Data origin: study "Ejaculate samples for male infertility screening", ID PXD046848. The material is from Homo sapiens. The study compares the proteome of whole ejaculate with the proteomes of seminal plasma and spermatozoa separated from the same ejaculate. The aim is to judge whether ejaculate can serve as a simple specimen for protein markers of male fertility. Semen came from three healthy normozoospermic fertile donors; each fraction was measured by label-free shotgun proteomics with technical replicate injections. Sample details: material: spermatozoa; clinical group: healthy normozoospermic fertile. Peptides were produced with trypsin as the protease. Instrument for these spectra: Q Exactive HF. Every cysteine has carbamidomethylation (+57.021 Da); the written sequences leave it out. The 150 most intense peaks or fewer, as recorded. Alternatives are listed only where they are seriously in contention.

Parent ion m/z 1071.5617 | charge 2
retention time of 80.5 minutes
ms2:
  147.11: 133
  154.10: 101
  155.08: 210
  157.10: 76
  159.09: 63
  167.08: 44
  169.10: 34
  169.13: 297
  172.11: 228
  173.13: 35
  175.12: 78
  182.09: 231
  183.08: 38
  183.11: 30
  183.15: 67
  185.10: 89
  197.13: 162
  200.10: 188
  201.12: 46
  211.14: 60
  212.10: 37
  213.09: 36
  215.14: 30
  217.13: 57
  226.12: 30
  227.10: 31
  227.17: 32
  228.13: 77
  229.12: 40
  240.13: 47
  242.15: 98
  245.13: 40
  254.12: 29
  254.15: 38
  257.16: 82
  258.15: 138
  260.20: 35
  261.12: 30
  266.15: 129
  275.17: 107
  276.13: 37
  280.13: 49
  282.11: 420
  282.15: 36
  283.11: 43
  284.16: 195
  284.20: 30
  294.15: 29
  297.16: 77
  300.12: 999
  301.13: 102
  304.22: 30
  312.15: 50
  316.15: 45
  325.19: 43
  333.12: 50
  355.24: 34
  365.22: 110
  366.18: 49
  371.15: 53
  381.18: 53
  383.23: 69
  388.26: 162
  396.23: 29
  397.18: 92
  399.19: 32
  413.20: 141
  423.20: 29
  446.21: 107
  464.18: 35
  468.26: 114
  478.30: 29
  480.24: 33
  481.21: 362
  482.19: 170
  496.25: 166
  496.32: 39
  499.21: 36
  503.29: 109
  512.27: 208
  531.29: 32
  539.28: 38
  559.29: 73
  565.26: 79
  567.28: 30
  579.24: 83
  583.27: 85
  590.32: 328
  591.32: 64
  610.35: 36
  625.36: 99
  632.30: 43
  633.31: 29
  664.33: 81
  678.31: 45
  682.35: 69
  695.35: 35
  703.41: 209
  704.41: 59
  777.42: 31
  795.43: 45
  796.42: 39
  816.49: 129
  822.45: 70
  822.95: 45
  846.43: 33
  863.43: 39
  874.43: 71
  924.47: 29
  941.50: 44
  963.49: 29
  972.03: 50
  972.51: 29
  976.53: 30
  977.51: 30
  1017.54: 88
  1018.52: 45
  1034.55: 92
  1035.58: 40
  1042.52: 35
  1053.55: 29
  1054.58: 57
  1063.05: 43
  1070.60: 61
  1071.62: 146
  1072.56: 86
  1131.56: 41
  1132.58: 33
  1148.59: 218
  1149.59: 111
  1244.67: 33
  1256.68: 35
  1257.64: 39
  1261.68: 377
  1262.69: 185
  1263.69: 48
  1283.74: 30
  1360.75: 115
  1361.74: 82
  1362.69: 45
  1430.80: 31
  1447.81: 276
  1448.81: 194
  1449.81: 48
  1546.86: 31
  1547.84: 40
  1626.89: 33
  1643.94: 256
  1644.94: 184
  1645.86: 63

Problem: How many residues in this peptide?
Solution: 19 amino acid residues.

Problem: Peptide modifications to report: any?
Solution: Yes. Present: dioxidation on W12.

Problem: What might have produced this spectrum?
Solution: QAPSDPVSVLNW[+31.9898]LLSDLQK [fairly confident]

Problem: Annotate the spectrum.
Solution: 147.11 (y1); 159.09 (immonium W); 172.11 (a2); 182.09 (b2-H2O); 183.08 (b2-NH3); 200.10 (b2); 257.16 (y2-H2O); 258.15 (y2-NH3); 266.15 (internal-PVS-H2O); 275.17 (y2); 280.13 (b3-NH3); 282.11 (internal-PSD-H2O); 283.11 (internal-PSD-H2O 13C); 284.16 (internal-PVS); 297.16 (b3); 300.12 (internal-PSD); 301.13 (internal-PSD 13C); 312.15 (internal-DPV); 316.15 (internal-LSD); 366.18 (b4-H2O); 383.23 (internal-PVSV); 388.26 (y3); 397.18 (internal-PSDP); 399.19 (internal-SDPV); 446.21 (internal-LNW[+31.9898]); 481.21 (b5-H2O); 482.19 (b5-NH3); 496.25 (internal-PSDPV); 496.32 (internal-PVSVL); 499.21 (b5); 503.29 (y4); 579.24 (b6-NH3); 583.27 (internal-PSDPVS); 590.32 (y5); 591.32 (y5 13C); 678.31 (b7-NH3); 695.35 (b7); 703.41 (y6); 704.41 (y6 13C); 816.49 (y7); 822.45 (y14²⁺); 822.95 (y14²⁺ 13C); 863.43 (b9-H2O); 963.49 (y17-NH3²⁺); 972.03 (y17²⁺); 976.53 (b10-H2O); 977.51 (b10-NH3); 1017.54 (y8-NH3); 1034.55 (y8); 1063.05 (precursor-NH3²⁺); 1131.56 (y9-NH3); 1148.59 (y9); 1149.59 (y9 13C); 1244.67 (y10-NH3); 1261.68 (y10); 1262.69 (y10 13C); 1263.69 (y10 13C2); 1360.75 (y11); 1447.81 (y12); 1448.81 (y12 13C); 1449.81 (y12 13C2); 1546.86 (y13); 1626.89 (y14-NH3); 1643.94 (y14); 1644.94 (y14 13C)

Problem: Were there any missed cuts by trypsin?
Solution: Zero missed sites.

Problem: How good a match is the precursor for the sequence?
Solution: m/z calculated: 1071.5575. Resulting error: +3.9 ppm.

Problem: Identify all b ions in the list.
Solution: b2, b3, b5 and b7.